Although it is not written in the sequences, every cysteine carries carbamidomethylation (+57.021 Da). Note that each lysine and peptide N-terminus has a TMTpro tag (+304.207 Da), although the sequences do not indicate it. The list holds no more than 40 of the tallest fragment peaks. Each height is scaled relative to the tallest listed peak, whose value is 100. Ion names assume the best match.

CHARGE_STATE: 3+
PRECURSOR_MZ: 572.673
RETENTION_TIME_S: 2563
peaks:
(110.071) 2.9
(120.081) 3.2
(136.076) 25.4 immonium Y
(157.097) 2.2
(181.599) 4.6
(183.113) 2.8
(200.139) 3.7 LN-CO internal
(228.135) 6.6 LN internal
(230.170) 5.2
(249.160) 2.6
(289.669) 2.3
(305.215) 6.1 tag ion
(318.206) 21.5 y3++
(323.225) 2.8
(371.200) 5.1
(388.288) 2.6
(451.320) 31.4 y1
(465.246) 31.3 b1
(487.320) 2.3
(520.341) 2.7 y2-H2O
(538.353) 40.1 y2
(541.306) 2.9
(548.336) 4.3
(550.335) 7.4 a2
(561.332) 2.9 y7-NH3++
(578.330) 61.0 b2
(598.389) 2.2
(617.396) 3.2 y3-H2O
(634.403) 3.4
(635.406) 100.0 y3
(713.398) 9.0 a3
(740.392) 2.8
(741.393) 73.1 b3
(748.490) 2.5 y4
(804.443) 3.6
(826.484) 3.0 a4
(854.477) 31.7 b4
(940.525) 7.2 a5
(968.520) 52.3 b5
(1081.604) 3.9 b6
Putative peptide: CIYLNIPSK - 99%
Elemental formula: C66[13C]14H132N14[15N]4O20S | Calculated mass: 1714.9937 Da | Explained intensity: 90% | Bonds covered: 8 of 8 | Source protein: N(G),N(G)-dimethylarginine dimethylaminohydrolase 1 (Ddah1, Q9CWS0) | Organism: Mus musculus | Observed mass: 1714.997 Da

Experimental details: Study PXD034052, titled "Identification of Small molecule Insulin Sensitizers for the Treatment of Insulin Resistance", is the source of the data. The sample was taken from Mus musculus. Experimental condition: multiplex: pooled TMTpro-16plex channels of mixed experimental conditions. Digested with trypsin. The measurements used Orbitrap Eclipse as the mass spectrometer and HCD for fragmentation.